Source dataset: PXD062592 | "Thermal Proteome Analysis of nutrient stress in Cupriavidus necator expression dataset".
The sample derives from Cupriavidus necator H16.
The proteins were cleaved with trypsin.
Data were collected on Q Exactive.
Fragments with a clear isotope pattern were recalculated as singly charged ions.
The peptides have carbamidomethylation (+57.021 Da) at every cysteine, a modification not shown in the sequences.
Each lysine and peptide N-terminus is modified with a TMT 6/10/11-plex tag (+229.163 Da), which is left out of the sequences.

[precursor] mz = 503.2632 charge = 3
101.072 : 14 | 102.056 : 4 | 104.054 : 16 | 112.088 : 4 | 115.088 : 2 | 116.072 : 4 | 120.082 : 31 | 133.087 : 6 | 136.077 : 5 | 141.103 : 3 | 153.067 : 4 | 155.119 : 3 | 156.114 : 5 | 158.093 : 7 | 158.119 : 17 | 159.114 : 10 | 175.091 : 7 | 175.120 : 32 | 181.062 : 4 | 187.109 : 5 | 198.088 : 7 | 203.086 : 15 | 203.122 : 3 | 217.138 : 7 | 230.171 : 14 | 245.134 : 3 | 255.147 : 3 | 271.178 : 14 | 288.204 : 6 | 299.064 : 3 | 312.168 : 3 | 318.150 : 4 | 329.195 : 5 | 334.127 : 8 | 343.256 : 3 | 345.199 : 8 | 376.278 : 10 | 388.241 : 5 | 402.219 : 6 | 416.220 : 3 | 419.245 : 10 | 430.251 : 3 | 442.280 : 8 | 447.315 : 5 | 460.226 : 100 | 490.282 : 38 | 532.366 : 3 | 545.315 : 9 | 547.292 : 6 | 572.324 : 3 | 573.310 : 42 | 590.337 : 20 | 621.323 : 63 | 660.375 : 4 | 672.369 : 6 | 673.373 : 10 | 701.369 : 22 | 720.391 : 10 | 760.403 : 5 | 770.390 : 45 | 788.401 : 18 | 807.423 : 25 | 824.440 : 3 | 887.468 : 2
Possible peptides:
1. DDLQSVMAMLR (0.99)
Theoretical neutral mass: 1506.7737 Da
Precursor mass error: -3.9 ppm
Bonds covered: 10 of 10
Protein: Nucleotide-binding protein H16_A3060 (H16_A3060, Q0K786)
Protein positions: 136-146
Taxon: Cupriavidus necator
Observed mass: 1506.768 Da
Ions assigned: b2 = 460.226, y5 = 621.323, b5-H2O = 770.390, b3 = 573.310, y4 = 490.282, y1 = 175.120, y7 = 807.423, b4 = 701.369, b5 = 788.401, imm. M = 104.054, int MA = 203.086, y2-NH3 = 271.178, whole tag = 230.171, imm. Q = 101.072, y3 = 419.245, int SV-CO = 159.114, y6 = 720.391, a4 = 673.373, a3 = 545.315, b1 = 345.199, int MAM = 334.127, y1-NH3 = 158.093, int MA-CO = 175.091, int ML-CO = 217.138, y3-NH3 = 402.219, y2 = 288.204, int SV = 187.109, a5 = 760.403, imm. R-NH3 = 112.088, int SVM = 318.150, int ML = 245.134, b6 = 887.468